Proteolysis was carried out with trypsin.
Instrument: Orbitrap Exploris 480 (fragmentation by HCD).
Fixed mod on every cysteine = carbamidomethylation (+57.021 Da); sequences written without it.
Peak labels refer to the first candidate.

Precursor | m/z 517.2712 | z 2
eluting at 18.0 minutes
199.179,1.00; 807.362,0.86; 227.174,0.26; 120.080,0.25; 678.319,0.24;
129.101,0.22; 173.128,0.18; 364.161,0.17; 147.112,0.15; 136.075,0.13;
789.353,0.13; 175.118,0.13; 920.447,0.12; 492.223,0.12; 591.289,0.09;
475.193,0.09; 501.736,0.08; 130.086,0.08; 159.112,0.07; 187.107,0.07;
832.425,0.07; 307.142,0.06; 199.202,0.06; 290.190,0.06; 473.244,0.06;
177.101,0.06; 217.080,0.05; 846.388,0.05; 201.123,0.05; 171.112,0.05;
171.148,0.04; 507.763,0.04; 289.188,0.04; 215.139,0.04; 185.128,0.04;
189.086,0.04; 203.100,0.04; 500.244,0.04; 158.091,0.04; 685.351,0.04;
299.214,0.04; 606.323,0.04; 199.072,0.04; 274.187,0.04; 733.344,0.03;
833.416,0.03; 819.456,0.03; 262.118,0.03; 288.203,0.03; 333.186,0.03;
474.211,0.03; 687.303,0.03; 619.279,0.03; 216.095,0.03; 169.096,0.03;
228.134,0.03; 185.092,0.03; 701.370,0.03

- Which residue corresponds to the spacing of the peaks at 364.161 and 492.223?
  The difference is 128.062, which corresponds to glutamine (Q), residue mass 128.059.

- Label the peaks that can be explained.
  147.112 = y1 +K, 307.142 = y2 +C, 364.161 = y3 +G, 492.223 = y4 +Q, 591.289 = y5 +V, 678.319 = y6 +S, 807.362 = y7 +E, 920.447 = y8 +I, 227.174 = b2 +LI, 129.101 = y1-H2O, 130.086 = y1-NH3, 474.211 = y4-H2O, 475.193 = y4-NH3, 789.353 = y7-H2O, 199.179 = a2, 159.112 = int SV-CO, 169.096 = int SV-H2O, 187.107 = int SV, 189.086 = int ES-CO, 199.072 = int ES-H2O, 217.080 = int ES, 228.134 = int VQ

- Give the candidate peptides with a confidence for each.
  LIESVQGCK (prob. 0.99)